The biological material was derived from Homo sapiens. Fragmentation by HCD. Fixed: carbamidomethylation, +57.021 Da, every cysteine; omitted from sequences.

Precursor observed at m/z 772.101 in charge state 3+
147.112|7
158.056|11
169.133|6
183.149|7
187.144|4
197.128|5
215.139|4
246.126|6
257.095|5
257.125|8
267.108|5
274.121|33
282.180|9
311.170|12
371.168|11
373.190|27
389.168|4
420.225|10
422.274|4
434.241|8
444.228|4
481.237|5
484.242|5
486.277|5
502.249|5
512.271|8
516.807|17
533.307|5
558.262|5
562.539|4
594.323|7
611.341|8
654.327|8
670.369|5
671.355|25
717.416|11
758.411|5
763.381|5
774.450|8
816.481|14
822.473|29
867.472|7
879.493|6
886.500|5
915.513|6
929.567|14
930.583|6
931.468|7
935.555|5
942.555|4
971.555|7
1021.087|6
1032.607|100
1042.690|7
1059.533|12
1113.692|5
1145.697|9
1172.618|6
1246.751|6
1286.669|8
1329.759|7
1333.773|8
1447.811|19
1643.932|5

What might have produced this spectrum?
* ICVIANPVNSTIPITAEVFKK (99%)

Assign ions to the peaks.
147.112 is y1, 169.133 is internal PV-CO, 187.144 is internal TI-CO, 197.128 is internal PV, 215.139 is internal TI, 246.126 is a2, 274.121 is b2, 311.170 is internal NPV, 373.190 is b3, 422.274 is y3, 444.228 is internal CVIA, 486.277 is b4, 512.271 is internal PITAE, 516.807 is y9²⁺, 611.341 is internal PITAEV, 654.327 is b6-NH3, 671.355 is b6, 822.473 is y7, 867.472 is b8, 879.493 is y16²⁺, 935.555 is y8, 971.555 is y18²⁺, 1021.087 is y19²⁺, 1032.607 is y9, 1145.697 is y10, 1333.773 is y12, 1447.811 is y13, 1643.932 is y15